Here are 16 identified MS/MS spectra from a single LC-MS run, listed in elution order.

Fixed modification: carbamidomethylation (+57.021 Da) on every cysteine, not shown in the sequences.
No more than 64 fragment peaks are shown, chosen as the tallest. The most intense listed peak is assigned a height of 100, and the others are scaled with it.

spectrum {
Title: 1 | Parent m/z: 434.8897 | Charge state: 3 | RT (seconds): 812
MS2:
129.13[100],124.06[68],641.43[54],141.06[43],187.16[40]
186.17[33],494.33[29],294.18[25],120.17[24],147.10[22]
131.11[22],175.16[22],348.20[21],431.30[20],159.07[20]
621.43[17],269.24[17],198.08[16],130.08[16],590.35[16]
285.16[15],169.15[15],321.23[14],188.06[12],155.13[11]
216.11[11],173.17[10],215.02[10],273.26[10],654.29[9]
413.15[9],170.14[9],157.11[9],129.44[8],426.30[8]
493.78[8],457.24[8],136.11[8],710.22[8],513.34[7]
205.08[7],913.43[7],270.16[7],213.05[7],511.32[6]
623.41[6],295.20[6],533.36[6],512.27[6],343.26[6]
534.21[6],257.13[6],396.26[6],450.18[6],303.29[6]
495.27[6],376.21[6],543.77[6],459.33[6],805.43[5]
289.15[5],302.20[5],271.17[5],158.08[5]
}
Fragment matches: y1 = 147.10, y2 = 294.18, y3 = 431.30, y3^2 = 216.11, y5 = 641.43, y5^2 = 321.23, y8 = 913.43, y8^2 = 457.24, y9^3 = 348.20, b2 = 205.08, y1-H2O = 129.13, b2-H2O = 187.16, imm. F = 120.17
Match: GM(ox)GQSGKPLHFK
Assignment confidence: confident
Not ruled out: none in contention
Mass error: -6.0 ppm
Bonds covered: 7 of 11

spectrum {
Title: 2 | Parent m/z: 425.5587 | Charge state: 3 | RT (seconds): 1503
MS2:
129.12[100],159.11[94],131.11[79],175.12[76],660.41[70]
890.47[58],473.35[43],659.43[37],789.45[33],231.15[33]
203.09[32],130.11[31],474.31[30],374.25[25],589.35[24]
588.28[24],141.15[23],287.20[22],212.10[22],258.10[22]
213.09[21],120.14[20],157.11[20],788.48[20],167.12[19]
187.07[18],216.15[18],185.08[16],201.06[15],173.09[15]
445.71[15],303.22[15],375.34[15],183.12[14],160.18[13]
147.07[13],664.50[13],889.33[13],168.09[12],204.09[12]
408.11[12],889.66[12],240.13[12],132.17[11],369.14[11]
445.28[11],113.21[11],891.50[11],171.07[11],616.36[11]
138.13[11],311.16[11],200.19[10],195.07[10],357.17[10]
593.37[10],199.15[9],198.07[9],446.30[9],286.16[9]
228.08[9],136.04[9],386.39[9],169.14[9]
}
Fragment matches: y1 = 175.12, y2 = 303.22, y3 = 374.25, y4 = 473.35, y5 = 588.28, y6 = 659.43, y7 = 788.48, y8^2 = 445.28, b2 = 159.11, b4 = 287.20, b7 = 616.36, y1-H2O = 157.11, b3-H2O = 212.10, a2 = 131.11
Match: ASAGVTEADVAKR
Assignment confidence: confident
Not ruled out: none in contention
Mass error: -6.5 ppm
Bonds covered: 10 of 12

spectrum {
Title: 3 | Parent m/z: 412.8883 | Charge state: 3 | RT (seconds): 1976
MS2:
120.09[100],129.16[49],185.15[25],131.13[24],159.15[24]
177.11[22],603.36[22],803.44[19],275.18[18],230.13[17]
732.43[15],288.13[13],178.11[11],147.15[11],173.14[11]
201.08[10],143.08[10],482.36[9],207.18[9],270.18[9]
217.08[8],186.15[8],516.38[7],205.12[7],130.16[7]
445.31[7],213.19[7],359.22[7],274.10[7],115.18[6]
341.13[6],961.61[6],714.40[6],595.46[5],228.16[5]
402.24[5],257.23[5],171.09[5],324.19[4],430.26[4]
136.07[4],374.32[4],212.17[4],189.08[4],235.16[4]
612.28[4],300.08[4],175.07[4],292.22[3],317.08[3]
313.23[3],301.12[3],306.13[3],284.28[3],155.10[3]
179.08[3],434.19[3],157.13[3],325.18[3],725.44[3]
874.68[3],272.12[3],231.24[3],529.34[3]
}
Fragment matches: y1 = 147.15, y2 = 275.18, y3 = 374.32, y4 = 445.31, y5 = 516.38, y6 = 603.36, y7 = 732.43, y8 = 803.44, y8^2 = 402.24, y10 = 961.61, b5 = 434.19, y2-H2O = 257.23, y7-H2O = 714.40, b2 or y1-H2O = 129.16, imm. F = 120.09
Match: AGFSAAESAAVKK
Assignment confidence: confident
Not ruled out: none in contention
Mass error: -6.4 ppm
Bonds covered: 9 of 12

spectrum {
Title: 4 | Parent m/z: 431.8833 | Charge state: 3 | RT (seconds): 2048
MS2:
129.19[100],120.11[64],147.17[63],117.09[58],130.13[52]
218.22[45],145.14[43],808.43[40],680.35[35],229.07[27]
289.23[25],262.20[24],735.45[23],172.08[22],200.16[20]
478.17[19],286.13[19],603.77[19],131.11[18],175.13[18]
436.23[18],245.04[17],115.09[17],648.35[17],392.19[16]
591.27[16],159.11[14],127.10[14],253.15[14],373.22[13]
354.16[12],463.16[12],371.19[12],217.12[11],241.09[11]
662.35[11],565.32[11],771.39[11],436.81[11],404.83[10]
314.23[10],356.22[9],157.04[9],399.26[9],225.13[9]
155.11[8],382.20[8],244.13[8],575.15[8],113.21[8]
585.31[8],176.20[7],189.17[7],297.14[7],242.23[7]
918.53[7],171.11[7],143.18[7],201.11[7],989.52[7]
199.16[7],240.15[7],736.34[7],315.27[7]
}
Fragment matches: y1 = 147.17, y2 = 218.22, y3 = 289.23, y4 = 436.23, y5 = 565.32, y6 = 680.35, y7 = 808.43, y7^2 = 404.83, y12^2 = 603.77, b2 = 145.14, b5 = 373.22, y1-H2O = 129.19, y2-H2O = 200.16, y6-H2O = 662.35, b2-H2O = 127.10, b4-H2O = 241.09, a2 = 117.09, b8-H2O^2 or b5-NH3 = 356.22, imm. F = 120.11
Match: SGGGNIKDEFAAK
Assignment confidence: confident
Not ruled out: none in contention
Mass error: -6.2 ppm
Bonds covered: 10 of 12

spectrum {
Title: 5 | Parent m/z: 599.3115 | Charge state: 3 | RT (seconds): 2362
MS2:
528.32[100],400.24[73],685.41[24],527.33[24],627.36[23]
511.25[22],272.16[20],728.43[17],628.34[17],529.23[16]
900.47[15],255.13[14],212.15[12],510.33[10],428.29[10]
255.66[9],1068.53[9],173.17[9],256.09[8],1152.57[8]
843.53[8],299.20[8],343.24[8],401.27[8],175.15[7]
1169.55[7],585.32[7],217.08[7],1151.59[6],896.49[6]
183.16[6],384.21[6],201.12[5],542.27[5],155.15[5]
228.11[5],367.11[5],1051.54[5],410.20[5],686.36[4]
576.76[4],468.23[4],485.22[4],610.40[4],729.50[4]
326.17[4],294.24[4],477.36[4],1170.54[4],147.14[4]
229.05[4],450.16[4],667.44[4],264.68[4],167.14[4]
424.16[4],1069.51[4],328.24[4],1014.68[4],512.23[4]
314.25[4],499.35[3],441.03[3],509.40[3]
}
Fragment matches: y1 = 175.15, y2 = 272.16, y3 = 343.24, y4 = 400.24, y5 = 528.32, y6 = 627.36, y6^2 = 314.25, y7 = 728.43, y8 = 843.53, y9 = 900.47, b3 = 299.20, b4 = 428.29, b5 = 527.33, b7 = 685.41, b9 = 896.49, b10^2 = 477.36, b11 = 1068.53, b12 = 1169.55, y2-NH3 = 255.13, y3-NH3 = 326.17, y5-NH3 = 511.25, b2-NH3 = 183.16, b4-H2O = 410.20, b5-H2O = 509.40, b7-H2O = 667.44, b11-NH3 = 1051.54, b12-NH3 = 1152.57, y5-H2O or b5-NH3 = 510.33, y4 13C = 401.27, y5-NH3 13C = 512.23, y5 13C = 529.23, b7 13C = 686.36, y7 13C = 729.50, b11 13C = 1069.51, b12 13C = 1170.54
Match: KAVEVTGPNGDTVQGAPR
Assignment confidence: confident
Not ruled out: none in contention
Mass error: -5.4 ppm
Bonds covered: 13 of 17

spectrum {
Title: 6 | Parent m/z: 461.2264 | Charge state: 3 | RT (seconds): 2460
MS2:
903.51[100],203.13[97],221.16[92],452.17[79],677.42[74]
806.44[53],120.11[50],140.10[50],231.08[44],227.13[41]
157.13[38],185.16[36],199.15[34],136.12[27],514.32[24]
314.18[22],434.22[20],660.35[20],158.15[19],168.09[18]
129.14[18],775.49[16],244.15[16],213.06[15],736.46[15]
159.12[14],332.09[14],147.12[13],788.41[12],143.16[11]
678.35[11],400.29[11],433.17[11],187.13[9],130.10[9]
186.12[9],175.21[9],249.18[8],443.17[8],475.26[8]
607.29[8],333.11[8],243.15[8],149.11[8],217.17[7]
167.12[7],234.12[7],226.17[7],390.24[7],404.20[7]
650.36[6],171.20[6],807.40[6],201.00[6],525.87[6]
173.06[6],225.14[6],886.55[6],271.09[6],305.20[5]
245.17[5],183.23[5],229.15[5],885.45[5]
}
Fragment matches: y1 = 147.12, y2 = 244.15, y3 = 400.29, y4 = 514.32, y5 = 677.42, y6 = 806.44, y6^2 = 404.20, y7 = 903.51, y7^2 = 452.17, y8^2 = 525.87, b2 = 231.08, b3 = 332.09, y1-H2O = 129.14, y2-H2O = 226.17, y5-NH3 = 660.35, y6-H2O = 788.41, y7-H2O = 885.45, b2-H2O = 213.06, b3-H2O = 314.18, a2 = 203.13, imm. F = 120.11, imm. Y = 136.12, y5 13C = 678.35, y6 13C = 807.40
Match: TETFPEYNRPK
Assignment confidence: confident
Not ruled out: none in contention
Mass error: -7.2 ppm
Bonds covered: 9 of 10

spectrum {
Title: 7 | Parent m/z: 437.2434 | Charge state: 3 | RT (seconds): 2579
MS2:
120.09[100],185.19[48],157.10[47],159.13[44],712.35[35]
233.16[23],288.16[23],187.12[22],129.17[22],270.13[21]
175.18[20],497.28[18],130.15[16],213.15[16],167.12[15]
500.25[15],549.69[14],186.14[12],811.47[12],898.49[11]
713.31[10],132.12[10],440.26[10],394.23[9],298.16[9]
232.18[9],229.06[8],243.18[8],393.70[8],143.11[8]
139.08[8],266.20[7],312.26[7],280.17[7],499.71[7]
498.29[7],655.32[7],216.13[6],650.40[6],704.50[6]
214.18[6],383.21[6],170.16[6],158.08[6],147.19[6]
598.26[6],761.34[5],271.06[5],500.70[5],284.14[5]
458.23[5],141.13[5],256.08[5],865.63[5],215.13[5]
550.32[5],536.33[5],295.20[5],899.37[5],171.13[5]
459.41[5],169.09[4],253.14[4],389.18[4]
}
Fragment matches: y1 = 175.18, y2 = 232.18, y1-H2O = 157.10, b9 or y8 = 712.35, y9 or b10 = 811.47
Match: AEVGAAVGGVPLGGR
Assignment confidence: fairly confident
Not ruled out: none in contention
Mass error: -5.1 ppm
Bonds covered: 2 of 14

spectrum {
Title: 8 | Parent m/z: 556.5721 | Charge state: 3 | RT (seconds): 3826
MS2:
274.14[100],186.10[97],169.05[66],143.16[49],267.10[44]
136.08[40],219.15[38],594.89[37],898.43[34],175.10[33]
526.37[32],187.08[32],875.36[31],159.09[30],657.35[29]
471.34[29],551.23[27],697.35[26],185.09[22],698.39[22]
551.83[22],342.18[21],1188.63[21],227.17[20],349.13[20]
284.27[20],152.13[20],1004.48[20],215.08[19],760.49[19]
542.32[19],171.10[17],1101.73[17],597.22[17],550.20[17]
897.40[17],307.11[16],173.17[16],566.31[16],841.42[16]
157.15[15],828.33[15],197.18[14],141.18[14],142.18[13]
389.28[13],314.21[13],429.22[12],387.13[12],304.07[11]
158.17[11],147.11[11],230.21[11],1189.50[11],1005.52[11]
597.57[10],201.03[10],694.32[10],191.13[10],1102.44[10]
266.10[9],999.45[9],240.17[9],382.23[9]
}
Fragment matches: y1 = 175.10, y2 = 274.14, y3 = 389.28, y4 = 526.37, y5 = 597.22, y6 = 760.49, y7 = 875.36, y8 = 1004.48, y9^2 = 551.23, y10 = 1188.63, y10^2 = 594.89, b2 = 186.10, b3 = 349.13, y7-H2O^2 = 429.22, b2-NH3 = 169.05, b5-NH3 = 550.20, imm. Y = 136.08, y8 13C = 1005.52, y10 13C = 1189.50
Match: GQYMSPEDYAHDVR
Assignment confidence: confident
Not ruled out: none in contention
Mass error: -6.0 ppm
Bonds covered: 12 of 13

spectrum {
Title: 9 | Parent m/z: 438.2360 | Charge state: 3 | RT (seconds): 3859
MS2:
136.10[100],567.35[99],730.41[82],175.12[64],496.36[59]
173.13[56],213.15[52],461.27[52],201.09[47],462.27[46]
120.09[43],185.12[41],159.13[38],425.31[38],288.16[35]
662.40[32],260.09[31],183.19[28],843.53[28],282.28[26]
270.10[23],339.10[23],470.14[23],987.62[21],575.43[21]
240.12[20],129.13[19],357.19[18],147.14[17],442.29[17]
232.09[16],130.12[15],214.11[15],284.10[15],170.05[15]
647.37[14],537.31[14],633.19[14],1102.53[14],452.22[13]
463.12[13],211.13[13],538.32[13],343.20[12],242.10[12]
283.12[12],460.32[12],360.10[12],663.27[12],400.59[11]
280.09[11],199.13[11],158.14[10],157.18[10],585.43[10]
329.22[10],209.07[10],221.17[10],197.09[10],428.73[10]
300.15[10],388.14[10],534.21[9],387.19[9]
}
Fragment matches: y1 = 175.12, y2 = 288.16, y3 = 425.31, y3^2 = 213.15, y4 = 496.36, y5 = 567.35, y6 = 730.41, y7 = 843.53, y9 = 987.62, y10 = 1102.53, b2 = 211.13, b5 = 470.14, y1-NH3 = 158.14, b5-H2O = 452.22, a2 = 183.19, a5 = 442.29, imm. Y = 136.10
Match: LPDGSLYAAHLR
Assignment confidence: confident
Not ruled out: none in contention
Mass error: -5.6 ppm
Bonds covered: 9 of 11

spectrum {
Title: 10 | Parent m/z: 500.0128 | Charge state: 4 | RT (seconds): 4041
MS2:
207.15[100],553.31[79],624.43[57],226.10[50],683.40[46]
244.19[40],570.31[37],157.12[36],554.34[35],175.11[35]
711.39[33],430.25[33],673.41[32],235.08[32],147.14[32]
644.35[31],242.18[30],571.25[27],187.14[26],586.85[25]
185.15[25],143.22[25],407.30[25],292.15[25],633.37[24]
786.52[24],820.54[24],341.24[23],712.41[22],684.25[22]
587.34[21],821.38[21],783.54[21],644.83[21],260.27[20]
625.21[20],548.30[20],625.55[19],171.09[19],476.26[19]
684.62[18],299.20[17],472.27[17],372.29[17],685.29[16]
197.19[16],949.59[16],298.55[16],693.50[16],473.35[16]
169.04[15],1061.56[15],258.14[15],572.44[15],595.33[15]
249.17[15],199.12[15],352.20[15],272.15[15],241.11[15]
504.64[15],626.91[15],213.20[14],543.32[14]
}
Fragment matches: y1 = 175.11, y3 = 407.30, y4 = 570.31, y5 = 683.40, y8 = 1061.56, y9^2 = 595.33, b2 = 185.15, b3 = 341.24, b3^2 = 171.09, b5 = 553.31, b6 = 624.43, b7 = 711.39, y2-H2O = 258.14, a2 or y1-H2O = 157.12, y6 or y14-NH3^2 = 820.54, b5 13C = 554.34, y5 13C = 684.25
Match: ALRPDASPQLQHLYMTR
Assignment confidence: confident
Not ruled out: none in contention
Mass error: -4.6 ppm
Bonds covered: 11 of 16

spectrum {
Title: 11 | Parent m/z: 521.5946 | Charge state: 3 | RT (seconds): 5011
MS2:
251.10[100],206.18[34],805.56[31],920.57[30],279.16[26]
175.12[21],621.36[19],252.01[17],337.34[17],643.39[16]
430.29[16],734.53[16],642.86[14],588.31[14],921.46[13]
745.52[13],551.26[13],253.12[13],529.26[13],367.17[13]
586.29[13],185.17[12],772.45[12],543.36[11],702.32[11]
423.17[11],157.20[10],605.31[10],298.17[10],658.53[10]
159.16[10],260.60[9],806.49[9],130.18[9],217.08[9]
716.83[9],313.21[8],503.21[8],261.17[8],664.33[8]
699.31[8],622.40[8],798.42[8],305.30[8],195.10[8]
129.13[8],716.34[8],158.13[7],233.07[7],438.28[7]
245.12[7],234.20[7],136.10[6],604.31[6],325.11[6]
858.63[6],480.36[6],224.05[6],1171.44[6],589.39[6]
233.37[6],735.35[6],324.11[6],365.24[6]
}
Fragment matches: y1 = 175.12, y4^2 = 260.60, y5 = 621.36, y6 = 734.53, y7 = 805.56, y8 = 920.57, y9^2 = 529.26, y11^2 = 586.29, y12^2 = 642.86, y13^2 = 716.83, b2 = 279.16, b6 = 643.39, y1-H2O = 157.20, y2-NH3 = 305.30, y5-NH3 = 604.31, b2-H2O = 261.17, a2 = 251.10, y3 or y12-H2O^3 = 423.17, y5 13C = 622.40, y6 13C = 735.35, y7 13C = 806.49, y8 13C = 921.46
Match: MFLGGHDALTPTFR
Assignment confidence: confident
Not ruled out: none in contention
Mass error: -5.9 ppm
Bonds covered: 10 of 13

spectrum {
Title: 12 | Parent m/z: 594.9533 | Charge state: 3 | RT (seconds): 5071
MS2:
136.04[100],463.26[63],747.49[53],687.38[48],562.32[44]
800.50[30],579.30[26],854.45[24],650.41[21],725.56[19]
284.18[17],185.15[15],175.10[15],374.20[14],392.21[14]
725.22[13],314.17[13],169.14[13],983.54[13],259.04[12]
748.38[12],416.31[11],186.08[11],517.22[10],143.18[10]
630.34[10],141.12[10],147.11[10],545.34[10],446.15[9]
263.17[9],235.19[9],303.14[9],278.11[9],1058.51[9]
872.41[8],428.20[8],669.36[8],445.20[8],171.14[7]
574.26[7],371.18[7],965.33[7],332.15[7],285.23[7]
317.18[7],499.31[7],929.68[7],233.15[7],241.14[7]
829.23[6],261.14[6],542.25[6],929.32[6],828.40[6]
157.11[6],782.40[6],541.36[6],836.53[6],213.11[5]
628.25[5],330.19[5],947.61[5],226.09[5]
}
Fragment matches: y1 = 147.11, y2 = 278.11, y3 = 392.21, y4 = 463.26, y5 = 562.32, y7 = 854.45, y8 = 983.54, b5 = 517.22, b6 = 630.34, b7 = 687.38, b8 = 800.50, b10 = 1058.51, y2-NH3 = 261.14, y3-H2O = 374.20, y4-H2O = 445.20, y4-NH3 = 446.15, y5-NH3 = 545.34, y7-H2O = 836.53, b4-NH3 = 371.18, b5-H2O = 499.31, b7-H2O = 669.36, b8-H2O = 782.40, imm. Y = 136.04
Match: SGDKEIGLEEYVANMK
Assignment confidence: confident
Not ruled out: none in contention
Mass error: -7.0 ppm
Bonds covered: 11 of 15

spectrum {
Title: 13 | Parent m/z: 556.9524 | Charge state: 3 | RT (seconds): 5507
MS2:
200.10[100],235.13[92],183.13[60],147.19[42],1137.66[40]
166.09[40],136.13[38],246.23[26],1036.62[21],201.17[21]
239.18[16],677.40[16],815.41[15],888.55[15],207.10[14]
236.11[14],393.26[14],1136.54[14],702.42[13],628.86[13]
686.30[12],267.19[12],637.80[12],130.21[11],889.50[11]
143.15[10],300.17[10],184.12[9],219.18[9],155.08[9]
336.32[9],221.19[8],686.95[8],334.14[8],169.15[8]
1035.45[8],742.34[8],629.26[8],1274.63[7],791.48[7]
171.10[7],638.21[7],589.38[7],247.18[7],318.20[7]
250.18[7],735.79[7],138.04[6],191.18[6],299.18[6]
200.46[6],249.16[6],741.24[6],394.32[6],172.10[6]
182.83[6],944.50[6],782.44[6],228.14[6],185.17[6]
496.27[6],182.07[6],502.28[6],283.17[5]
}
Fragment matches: y1 = 147.19, y2 = 246.23, y3 = 393.26, y7 = 888.55, y8 = 1035.45, y9 = 1136.54, y10^2 = 637.80, y11^2 = 686.30, b2 = 200.10, b3 = 299.18, b5^2 = 267.19, y1-NH3 = 130.21, y2-H2O = 228.14, b2-H2O = 182.07, b2-NH3 = 183.13, imm. Y = 136.13
Match: AQVPHTFFANYFVK
Assignment confidence: confident
Not ruled out: none in contention
Mass error: -6.4 ppm
Bonds covered: 9 of 13

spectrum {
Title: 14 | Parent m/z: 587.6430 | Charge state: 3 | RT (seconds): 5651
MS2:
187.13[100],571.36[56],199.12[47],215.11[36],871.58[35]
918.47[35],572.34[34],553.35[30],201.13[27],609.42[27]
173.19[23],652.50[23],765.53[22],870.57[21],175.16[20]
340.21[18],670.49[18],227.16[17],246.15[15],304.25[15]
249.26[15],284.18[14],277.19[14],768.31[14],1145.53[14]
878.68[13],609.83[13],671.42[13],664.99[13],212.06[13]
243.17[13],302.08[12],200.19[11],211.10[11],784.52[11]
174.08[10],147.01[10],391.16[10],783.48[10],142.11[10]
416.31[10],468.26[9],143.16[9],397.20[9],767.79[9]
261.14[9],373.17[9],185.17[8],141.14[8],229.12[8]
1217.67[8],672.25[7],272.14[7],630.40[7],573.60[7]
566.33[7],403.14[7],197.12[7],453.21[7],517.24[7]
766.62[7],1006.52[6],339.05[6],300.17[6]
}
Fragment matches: y1 = 147.01, y7 = 918.47, y10 = 1145.53, y10^2 = 573.60, y13^2 = 768.31, b2 = 227.16, a2 = 199.12
Match: LLFELGGIPEREMEK
Assignment confidence: fairly confident
Not ruled out: none in contention
Mass error: -6.1 ppm
Bonds covered: 4 of 14

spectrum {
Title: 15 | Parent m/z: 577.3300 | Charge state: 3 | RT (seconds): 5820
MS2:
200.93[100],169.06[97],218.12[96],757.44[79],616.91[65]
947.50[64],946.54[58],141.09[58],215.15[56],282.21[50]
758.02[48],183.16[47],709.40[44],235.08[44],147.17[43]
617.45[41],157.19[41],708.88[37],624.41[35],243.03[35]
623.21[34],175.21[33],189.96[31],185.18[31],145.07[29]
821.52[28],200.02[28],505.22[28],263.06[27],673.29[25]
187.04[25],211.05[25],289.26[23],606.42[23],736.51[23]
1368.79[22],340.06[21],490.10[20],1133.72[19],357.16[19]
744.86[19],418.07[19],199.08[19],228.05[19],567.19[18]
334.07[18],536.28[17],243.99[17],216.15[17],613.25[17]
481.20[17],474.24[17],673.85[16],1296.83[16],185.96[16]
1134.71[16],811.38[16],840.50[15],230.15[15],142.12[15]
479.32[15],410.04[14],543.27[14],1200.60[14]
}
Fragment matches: y1 = 175.21, y3^2 = 218.12, y4 = 536.28, y5 = 623.21, y6 = 736.51, y8 = 946.54, y8^2 = 474.24, y13^2 = 744.86, b2 = 243.03, b3 = 357.16, y1-H2O = 157.19, b3-NH3 = 340.06, a2 = 215.15
Match: LENLGEKPLLSTFLR
Assignment confidence: confident
Not ruled out: none in contention
Mass error: -5.3 ppm
Bonds covered: 8 of 14

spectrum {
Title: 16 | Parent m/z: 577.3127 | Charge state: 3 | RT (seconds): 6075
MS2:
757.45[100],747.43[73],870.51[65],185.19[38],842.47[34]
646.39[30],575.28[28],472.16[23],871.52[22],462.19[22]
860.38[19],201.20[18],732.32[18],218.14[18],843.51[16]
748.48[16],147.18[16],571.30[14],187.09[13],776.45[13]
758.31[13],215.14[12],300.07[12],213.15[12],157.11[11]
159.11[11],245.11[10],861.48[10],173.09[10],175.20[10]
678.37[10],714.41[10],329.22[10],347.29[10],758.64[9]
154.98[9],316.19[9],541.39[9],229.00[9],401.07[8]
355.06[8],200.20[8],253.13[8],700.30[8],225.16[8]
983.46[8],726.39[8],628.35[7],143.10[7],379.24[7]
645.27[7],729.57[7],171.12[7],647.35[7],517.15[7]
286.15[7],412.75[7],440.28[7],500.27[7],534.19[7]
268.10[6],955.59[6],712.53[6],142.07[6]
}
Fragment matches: y1 = 147.18, y2 = 218.14, y3 = 347.29, y4 = 462.19, y5 = 575.28, y6 = 646.39, y7 = 747.43, y8 = 860.38, b4 = 472.16, b5 = 571.30, b5^2 = 286.15, b6 = 700.30, b7^2 = 379.24, b8 = 870.51, b9 = 983.46, y2-H2O = 200.20, y6-H2O = 628.35, y13-H2O^2 = 678.37, b2-NH3 = 253.13, a3 or y3-H2O = 329.22, y8-H2O or a8 = 842.47, y6 13C = 647.35, y7 13C = 748.48, y8 13C = 861.48, b8 13C = 871.52
Match: LRSDVEGILTAIDEAK
Assignment confidence: confident
Not ruled out: none in contention
Mass error: -5.5 ppm
Bonds covered: 12 of 15

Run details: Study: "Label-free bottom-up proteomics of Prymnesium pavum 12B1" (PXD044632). The sample was sourced from Prymnesium parvum. Sample conditions: strain: 12B1; material: lyophilized cell pellet; extract: tryptic peptides (urea/SDS lysate). The protease here was trypsin. Setup: Orbitrap Fusion, HCD. The fragment scans are low resolution (about ±0.5 m/z).